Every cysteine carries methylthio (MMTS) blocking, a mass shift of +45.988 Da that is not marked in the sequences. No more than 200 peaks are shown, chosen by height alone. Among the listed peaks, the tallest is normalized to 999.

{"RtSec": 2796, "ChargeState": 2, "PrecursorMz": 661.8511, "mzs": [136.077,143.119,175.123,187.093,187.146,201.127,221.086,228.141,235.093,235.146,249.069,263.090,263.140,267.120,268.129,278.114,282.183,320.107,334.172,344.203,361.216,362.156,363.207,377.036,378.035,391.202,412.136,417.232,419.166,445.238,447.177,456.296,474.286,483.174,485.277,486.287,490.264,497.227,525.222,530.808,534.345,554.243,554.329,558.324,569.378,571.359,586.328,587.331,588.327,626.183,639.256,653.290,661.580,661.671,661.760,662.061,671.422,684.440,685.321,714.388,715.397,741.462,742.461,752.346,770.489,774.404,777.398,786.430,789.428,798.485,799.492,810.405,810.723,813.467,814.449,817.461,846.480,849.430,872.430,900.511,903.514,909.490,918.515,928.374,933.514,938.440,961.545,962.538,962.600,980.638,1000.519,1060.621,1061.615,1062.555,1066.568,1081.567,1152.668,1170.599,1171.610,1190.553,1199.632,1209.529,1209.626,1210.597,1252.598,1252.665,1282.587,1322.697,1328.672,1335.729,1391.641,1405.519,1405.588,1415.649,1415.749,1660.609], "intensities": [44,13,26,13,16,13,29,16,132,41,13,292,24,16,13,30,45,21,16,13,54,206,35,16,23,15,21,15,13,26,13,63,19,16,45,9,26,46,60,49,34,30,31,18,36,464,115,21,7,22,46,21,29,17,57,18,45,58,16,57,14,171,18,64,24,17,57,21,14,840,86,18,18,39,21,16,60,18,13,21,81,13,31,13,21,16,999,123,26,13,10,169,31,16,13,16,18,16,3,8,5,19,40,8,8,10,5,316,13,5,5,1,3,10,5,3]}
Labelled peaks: 175.123 y1 +R; 361.216 y3 +SV; 571.359 y5 +PI; 684.440 y6 +L; 741.462 y7 +G; 798.485 y8 +G; 961.545 y9 +Y; 1060.621 y10 +V; 530.808 y10++; 1209.626 y11 +C; 263.090 b2 +LC; 362.156 b3 +V; 525.222 b4 +Y; 639.256 b6 +GG; 752.346 b7 +L; 344.203 y3-NH3; 456.296 y4-H2O; 554.329 y5-NH3; 235.093 a2; 334.172 a3; 497.227 a4; 1322.697 precursor; 201.127 int(IS); 235.146 int(VY-CO); 249.069 int(CV); 263.140 int(VY); 278.114 int(YGG); 391.202 int(YGGL); 412.136 int(CVY); 136.077 imm Y; 742.461 y7 13C; 799.492 y8 13C; 962.538 y9 13C; 1061.615 y10 13C
Interpretation: LCVYGGLPISVR
Match probability: 0.99
Alternatives: -
PTMs: only the fixed ones
Elemental formula: C59H99N15O15S2
Monoisotopic mass: 1321.6886 Da
From protein: UEV domain-containing protein (Tb11.01.4703, Q382M1)
Organism: Trypanosoma brucei
Observed mass: 1321.688 Da

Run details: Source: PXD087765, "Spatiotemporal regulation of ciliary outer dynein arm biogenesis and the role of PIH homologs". Source organism: Trypanosoma brucei. Sample conditions: genotype: PIH1D1 RNAi knockdown. Digestion protease: trypsin. Analysis was carried out on TripleTOF 5600.